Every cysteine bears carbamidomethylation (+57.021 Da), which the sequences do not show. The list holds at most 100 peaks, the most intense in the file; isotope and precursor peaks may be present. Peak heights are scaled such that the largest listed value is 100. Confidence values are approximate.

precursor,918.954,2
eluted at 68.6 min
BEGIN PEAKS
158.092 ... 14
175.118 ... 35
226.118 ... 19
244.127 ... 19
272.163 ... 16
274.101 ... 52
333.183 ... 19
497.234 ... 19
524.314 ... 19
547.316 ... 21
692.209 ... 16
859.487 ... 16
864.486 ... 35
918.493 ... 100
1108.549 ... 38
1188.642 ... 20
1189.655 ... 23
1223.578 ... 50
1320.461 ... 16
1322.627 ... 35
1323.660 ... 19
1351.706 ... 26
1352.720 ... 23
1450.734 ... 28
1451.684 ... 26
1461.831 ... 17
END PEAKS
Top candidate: TGDLGAVDEDGFLTITGR
How sure: very likely
Formula: C78H125N21O30; Explained intensity: 44%; Cleavages seen: 8 of 17; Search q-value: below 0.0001; Stretches of unproven order: T1-D3, L4-A6, E9-D10, G11-L13, T14-I15, T16-G17
Peak identities: 175.12 y1 | 333.18 y3 | 547.32 y5 | 864.49 y8 | 1108.55 y10 | 1223.58 y11 | 1322.63 y12 | 274.10 b3 | 158.09 y1-NH3 | 497.23 b6-H2O

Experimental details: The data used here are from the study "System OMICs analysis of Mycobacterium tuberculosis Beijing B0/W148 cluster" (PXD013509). Origin (species): Mycobacterium tuberculosis. Sample conditions: material: cells; medium: Middlebrook 7H9 with OADC; extract: whole-cell lysate, in-gel trypsin digest. enzyme=trypsin. Instrument of acquisition: Q Exactive.